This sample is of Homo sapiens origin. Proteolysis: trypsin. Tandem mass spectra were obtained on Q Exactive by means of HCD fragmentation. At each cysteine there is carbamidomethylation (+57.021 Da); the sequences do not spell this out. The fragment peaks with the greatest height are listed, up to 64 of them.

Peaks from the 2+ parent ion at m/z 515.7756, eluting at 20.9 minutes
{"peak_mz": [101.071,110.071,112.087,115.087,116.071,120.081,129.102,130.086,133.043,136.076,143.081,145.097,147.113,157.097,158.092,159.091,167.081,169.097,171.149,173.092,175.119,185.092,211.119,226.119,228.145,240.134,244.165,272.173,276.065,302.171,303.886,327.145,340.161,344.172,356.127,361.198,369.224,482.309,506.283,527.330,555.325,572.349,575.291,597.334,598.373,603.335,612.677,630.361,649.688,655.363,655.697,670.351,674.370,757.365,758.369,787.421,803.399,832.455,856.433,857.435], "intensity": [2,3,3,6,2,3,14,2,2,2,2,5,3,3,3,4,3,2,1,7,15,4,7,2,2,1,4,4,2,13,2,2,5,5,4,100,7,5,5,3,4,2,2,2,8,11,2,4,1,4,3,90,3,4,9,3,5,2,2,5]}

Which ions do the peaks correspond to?
y1 at 175.12 | y2 at 361.20 | y4 at 575.29 | y6 at 803.40 | b2 at 228.15 | b5 at 555.33 | b6 at 670.35 | b7 at 856.43 | y1-NH3 at 158.09 | y2-NH3 at 344.17 | b2-NH3 at 211.12 | b3-NH3 at 340.16 | a5 at 527.33 | Imm-R-NH3 at 112.09 | Imm-W at 159.09

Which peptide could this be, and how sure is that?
{"AREVVDWR": 0.99}

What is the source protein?
Translation initiation factor IF-2, mitochondrial (MTIF2, P46199), residues 440 to 447.

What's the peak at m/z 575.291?
The signal at m/z 575.291 corresponds to y4, namely the last 4 residues (VDWR), charge 1+.

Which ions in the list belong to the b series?
b2, b5, b6 and b7.